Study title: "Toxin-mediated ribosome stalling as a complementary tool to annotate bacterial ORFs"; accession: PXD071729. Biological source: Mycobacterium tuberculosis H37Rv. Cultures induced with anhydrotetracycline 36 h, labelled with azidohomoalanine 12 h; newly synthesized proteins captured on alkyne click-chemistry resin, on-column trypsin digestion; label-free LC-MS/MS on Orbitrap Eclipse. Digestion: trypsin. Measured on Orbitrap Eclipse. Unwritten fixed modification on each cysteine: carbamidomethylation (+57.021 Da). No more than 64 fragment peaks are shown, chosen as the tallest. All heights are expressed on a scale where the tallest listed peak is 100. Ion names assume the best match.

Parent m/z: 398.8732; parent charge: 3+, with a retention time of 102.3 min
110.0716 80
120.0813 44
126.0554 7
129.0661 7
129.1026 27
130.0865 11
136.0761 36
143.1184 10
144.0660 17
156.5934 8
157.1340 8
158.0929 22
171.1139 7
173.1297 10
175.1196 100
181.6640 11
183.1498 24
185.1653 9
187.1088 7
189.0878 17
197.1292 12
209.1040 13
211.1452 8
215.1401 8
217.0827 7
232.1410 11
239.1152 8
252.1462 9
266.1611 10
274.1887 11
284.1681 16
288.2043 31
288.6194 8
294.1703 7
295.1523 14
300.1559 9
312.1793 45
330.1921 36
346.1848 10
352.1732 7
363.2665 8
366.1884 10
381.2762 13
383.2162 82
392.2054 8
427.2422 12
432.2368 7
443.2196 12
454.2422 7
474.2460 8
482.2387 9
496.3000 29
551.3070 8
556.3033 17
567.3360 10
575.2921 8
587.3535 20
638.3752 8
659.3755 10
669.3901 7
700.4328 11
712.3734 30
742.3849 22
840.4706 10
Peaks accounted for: 110.0716 = imm(H), 156.5934 = y2^2, 158.0929 = y1-NH3, 175.1196 = y1, 189.0878 = a2, 209.1040 = internal AH, 217.0827 = b2, 239.1152 = internal TH, 266.1611 = internal HK, 294.1703 = y2-H2O, 295.1523 = y2-NH3, 312.1793 = y2, 366.1884 = y3-NH3, 383.2162 = y3, 454.2422 = a4, 482.2387 = b4, 496.3000 = y4, 712.3734 = y6, 840.4706 = y7
Possible identities:
- DTHKSEIAHR selected as M+1 (fair)
- [-17.0265]-QQAVM[+15.9949]AALAHR (speculative)